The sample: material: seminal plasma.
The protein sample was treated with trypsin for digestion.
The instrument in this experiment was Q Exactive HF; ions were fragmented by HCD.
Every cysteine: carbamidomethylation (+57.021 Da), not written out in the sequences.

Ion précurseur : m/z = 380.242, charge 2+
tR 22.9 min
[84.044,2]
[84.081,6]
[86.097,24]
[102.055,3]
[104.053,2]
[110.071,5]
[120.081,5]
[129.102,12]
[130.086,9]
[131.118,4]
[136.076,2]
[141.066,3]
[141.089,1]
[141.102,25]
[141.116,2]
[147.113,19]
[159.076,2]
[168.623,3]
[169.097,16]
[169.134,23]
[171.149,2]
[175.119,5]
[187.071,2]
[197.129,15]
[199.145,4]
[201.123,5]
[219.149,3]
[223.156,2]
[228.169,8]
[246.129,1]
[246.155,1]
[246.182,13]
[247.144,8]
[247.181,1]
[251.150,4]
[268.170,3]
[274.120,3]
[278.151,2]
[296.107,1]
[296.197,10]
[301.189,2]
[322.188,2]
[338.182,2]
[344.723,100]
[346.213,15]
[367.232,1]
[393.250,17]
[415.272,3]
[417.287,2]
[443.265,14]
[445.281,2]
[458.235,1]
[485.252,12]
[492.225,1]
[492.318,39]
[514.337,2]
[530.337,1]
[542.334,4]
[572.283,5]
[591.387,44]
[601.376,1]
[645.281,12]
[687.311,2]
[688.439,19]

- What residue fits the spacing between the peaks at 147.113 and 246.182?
  Here the gap is 99.069, a match for valine (V) with its residue mass of 99.068.

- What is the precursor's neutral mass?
  With 1.00728 as the proton mass, (m/z − 1.00728) × 2 = 758.469 Da.

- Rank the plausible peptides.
  APVVFVK (confidence 99%)

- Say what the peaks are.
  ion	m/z
immonium K-NH3	84.081
immonium F	120.081
y1-H2O	129.102
y1-NH3	130.086
a2	141.102
y1	147.113
b2	169.097
internal PV-CO	169.134
internal VV-CO	171.149
internal PV	197.129
internal VV	199.145
internal VF-CO	219.149
y2-H2O	228.169
y2	246.182
internal VF	247.144
y5^2	296.197
y6^2	344.723
internal VVF	346.213
b4	367.232
y3	393.250
internal PVVF	443.265
internal VVFV	445.281
y4	492.318
internal PVVFV	542.334
y5	591.387
y6	688.439